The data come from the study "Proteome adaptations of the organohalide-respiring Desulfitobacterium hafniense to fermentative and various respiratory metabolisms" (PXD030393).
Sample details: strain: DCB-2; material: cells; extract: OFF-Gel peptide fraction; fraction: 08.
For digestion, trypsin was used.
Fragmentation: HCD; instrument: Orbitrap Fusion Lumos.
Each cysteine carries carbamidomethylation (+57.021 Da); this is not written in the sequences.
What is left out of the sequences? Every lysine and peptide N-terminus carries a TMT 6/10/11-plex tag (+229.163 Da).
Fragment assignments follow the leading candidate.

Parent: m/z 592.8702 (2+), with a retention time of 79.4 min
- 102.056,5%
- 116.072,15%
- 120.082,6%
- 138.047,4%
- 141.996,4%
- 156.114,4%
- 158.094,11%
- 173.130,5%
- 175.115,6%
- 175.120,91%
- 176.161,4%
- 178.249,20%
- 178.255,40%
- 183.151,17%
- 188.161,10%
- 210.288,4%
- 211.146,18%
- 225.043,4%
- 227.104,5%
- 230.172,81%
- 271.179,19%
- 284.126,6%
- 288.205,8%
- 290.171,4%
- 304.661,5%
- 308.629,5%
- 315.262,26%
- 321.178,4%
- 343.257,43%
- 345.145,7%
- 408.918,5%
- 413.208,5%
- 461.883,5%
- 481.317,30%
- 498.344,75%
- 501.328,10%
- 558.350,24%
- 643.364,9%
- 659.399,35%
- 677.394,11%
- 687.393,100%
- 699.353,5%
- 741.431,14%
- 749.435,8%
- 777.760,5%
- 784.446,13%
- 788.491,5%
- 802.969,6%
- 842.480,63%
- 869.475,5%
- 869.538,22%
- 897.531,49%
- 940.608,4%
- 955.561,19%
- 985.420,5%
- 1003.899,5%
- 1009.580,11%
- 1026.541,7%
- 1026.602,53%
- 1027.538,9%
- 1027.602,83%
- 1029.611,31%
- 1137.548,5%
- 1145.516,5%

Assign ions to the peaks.
175.120: y1; 288.205: y2; 498.344: y4; 741.431: y7; 842.480: y8; 343.257: b1; 501.328: b3; 558.350: b4; 687.393: b5; 784.446: b6; 897.531: b7; 158.094: y1-NH3; 271.179: y2-NH3; 481.317: y4-NH3; 315.262: a1; 659.399: a5; 869.538: a7; 183.151: int. PL-CO; 211.146: int. PL; 227.104: int. EP; 284.126: int. GEP; 345.145: int. TGGE; 102.056: imm(E); 230.172: cleaved tag

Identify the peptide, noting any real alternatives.
ITGGEPLIR
Estimated confidence: 0.99
Could also be: -

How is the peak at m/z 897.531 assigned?
The peak at m/z 897.531 comes from b7, that is, the first 7 residues (ITGGEPL), charge 1+.

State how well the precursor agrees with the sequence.
With a calculated m/z of 592.8637, the error comes to +11.0 ppm.